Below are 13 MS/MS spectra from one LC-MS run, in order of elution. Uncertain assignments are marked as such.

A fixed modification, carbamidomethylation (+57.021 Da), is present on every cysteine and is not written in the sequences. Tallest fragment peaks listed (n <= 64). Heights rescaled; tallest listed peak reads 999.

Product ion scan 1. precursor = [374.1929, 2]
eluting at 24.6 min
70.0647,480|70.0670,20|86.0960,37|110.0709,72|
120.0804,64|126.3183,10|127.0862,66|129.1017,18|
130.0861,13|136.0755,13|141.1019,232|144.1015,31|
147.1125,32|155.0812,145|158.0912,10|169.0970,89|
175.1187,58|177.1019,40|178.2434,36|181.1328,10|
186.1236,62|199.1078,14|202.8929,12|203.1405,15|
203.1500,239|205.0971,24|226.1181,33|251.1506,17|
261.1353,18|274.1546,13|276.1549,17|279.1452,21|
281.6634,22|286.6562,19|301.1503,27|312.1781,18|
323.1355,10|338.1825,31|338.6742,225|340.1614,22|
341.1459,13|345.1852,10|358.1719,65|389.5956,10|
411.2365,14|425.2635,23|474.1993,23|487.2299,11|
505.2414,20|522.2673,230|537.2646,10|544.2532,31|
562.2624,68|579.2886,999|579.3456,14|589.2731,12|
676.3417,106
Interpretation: unidentified

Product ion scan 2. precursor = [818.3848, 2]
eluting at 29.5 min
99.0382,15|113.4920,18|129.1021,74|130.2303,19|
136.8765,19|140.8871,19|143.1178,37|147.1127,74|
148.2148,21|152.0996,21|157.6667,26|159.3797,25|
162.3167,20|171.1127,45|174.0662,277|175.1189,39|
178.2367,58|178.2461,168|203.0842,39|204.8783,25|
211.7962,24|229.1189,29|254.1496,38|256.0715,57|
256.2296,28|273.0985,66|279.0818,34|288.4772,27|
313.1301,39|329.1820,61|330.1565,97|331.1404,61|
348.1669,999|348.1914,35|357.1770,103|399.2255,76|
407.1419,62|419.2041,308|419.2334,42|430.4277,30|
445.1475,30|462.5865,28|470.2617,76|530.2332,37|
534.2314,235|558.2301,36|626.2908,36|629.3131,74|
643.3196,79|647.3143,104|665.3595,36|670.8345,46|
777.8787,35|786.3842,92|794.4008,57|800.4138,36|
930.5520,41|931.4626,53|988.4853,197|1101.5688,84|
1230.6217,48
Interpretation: unidentified

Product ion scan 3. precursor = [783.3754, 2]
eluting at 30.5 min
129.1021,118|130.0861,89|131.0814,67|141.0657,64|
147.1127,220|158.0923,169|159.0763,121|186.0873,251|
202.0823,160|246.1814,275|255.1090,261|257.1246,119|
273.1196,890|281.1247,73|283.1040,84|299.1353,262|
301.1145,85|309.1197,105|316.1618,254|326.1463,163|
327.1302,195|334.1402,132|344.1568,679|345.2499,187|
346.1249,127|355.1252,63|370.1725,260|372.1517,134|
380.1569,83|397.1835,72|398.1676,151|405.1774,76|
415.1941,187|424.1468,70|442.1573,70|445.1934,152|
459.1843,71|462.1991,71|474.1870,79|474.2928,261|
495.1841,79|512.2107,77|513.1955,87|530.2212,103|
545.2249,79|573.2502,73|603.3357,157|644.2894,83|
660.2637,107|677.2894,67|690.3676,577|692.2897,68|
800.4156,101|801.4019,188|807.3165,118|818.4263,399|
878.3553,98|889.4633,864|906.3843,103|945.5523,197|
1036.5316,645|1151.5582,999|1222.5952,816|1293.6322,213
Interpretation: unassigned

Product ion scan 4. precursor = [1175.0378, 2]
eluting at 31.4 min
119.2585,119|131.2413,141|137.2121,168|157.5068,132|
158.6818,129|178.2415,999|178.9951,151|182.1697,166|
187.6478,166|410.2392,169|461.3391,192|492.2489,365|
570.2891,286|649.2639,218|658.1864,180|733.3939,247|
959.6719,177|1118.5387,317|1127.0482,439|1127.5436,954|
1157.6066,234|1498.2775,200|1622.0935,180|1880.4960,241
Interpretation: no confident match

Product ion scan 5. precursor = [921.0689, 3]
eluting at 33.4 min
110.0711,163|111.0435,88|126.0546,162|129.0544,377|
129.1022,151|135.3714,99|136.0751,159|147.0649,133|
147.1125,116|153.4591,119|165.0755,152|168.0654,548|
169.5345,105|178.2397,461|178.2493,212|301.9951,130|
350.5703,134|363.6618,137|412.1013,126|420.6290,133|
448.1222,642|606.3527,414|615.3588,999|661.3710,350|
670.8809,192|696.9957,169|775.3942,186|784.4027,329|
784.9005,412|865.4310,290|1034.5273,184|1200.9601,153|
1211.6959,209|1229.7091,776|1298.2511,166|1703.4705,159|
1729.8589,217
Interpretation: unknown

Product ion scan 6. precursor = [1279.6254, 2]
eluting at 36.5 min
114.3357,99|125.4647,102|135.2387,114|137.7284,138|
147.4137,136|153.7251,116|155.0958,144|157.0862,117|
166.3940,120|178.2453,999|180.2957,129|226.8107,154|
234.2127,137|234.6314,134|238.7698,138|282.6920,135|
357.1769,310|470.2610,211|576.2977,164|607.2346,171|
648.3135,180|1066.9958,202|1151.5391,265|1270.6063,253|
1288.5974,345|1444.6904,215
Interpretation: no confident match

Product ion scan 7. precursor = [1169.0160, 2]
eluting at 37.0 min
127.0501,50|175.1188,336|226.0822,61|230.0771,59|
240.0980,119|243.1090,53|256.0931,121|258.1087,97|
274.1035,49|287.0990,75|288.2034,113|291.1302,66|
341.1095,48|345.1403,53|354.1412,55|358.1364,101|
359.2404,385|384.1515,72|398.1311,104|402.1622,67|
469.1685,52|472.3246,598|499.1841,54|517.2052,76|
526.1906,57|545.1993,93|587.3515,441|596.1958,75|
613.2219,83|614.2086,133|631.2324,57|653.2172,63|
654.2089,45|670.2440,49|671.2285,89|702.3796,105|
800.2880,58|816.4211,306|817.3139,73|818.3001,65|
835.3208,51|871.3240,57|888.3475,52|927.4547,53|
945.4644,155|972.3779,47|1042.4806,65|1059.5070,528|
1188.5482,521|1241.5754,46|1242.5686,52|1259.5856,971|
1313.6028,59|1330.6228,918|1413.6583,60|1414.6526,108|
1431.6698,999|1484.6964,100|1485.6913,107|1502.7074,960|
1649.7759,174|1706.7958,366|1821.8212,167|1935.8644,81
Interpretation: none found

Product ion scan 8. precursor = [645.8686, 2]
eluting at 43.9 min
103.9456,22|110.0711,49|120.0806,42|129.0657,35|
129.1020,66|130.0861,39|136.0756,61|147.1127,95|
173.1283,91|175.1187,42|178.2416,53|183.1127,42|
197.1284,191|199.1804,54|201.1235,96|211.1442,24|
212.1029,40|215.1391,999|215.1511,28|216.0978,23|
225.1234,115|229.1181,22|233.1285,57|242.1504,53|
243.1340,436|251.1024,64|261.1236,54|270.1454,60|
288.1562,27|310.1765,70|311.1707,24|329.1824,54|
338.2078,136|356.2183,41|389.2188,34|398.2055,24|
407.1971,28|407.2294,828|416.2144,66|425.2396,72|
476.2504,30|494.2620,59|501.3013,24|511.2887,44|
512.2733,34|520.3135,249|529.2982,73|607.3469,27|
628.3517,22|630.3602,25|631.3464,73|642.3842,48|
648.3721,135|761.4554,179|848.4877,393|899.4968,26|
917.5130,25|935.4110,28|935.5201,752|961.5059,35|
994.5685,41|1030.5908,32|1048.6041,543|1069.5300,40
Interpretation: IELSSITGMVIK (0.75) / another sequence or form (0.25)
Annotation: [(147.1127, "y1"), (648.3721, "y6"), (761.4554, "y7"), (848.4877, "y8"), (935.5201, "y9"), (1048.6041, "y10"), (243.1340, "b2"), (356.2183, "b3"), (129.1020, "y1-H2O"), (130.0861, "y1-NH3"), (630.3602, "y6-H2O"), (631.3464, "y6-NH3"), (917.5130, "y9-H2O"), (1030.5908, "y10-H2O"), (225.1234, "b2-H2O"), (338.2078, "b3-H2O"), (425.2396, "b4-H2O"), (512.2733, "b5-H2O"), (215.1391, "a2"), (173.1283, "int. LS-CO"), (183.1127, "int. LS-H2O"), (201.1235, "int. LS"), (270.1454, "int. LSS-H2O"), (288.1562, "int. LSS")]

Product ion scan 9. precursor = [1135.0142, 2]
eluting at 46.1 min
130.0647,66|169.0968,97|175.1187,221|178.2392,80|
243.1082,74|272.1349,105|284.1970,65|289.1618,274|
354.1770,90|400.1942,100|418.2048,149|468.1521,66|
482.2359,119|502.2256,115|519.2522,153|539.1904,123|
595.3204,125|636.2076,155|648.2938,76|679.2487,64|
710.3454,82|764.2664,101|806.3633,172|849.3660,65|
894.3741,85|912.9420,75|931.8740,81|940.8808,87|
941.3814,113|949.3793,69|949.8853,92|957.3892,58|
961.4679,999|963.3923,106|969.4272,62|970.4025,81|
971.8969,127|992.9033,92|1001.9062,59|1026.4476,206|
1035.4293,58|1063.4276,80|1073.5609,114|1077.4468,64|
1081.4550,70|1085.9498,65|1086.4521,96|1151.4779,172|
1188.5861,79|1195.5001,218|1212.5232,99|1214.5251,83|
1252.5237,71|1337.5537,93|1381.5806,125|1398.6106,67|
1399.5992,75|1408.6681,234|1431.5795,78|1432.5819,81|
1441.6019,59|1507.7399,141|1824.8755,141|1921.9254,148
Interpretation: not identified

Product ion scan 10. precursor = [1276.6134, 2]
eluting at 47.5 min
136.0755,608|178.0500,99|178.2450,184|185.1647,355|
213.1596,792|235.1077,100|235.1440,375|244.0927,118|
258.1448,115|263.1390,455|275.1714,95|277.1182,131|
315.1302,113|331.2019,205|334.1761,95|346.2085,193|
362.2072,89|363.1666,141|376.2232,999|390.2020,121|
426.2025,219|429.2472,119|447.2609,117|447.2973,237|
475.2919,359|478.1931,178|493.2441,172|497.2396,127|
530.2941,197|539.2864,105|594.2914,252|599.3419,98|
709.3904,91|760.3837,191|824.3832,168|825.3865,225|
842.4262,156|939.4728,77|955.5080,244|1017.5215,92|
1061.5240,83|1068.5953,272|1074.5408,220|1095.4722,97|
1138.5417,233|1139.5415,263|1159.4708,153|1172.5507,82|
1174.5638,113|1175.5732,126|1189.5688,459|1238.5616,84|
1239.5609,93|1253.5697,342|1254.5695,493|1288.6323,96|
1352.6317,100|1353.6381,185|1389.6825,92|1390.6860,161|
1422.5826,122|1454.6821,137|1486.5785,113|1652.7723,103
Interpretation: unidentified

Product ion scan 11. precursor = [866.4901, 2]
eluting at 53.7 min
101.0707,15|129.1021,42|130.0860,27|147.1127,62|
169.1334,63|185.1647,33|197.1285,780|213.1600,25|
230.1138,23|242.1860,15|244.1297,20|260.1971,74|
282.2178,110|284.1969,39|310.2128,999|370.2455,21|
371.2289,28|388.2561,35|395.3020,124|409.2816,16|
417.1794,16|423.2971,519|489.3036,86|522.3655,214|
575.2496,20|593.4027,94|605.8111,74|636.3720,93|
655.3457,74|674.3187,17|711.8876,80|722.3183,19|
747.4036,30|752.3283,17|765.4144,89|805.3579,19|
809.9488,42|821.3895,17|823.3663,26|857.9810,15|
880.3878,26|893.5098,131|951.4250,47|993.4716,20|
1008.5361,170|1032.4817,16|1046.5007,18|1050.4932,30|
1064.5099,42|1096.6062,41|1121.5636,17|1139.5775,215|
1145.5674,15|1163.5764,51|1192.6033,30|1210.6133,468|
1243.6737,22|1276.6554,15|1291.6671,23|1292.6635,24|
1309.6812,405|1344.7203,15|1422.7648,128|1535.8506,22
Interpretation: no peptide assigned

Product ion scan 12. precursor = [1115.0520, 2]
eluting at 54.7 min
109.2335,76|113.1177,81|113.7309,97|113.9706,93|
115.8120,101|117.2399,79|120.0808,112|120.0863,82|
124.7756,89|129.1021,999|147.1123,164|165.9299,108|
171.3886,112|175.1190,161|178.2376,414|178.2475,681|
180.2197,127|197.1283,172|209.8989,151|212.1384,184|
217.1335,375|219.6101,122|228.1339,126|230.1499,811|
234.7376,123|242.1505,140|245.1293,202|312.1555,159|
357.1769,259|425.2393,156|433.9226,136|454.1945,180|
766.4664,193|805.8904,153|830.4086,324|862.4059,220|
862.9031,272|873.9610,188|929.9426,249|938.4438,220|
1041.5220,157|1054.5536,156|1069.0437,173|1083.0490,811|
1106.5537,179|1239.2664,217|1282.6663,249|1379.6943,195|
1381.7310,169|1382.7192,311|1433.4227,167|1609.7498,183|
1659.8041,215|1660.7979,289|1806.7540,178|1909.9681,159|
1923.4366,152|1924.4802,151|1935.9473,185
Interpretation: no reliable match

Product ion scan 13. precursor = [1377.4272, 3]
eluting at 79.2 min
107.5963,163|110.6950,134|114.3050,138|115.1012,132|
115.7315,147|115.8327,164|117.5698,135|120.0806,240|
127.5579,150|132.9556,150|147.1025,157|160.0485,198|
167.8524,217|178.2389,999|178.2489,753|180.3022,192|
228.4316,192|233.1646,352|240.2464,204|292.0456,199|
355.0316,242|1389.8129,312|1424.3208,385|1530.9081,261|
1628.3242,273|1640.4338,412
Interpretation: unknown

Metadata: Organism: Prevotella intermedia ATCC 25611 = DSM 20706. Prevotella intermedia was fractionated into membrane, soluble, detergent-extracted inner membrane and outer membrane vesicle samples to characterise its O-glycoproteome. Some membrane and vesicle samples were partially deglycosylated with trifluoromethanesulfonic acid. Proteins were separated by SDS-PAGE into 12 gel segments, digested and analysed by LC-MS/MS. Sample details: strain: ATCC 25611. Digestion was done with trypsin. Instrument and fragmentation method: Orbitrap Fusion Lumos, HCD.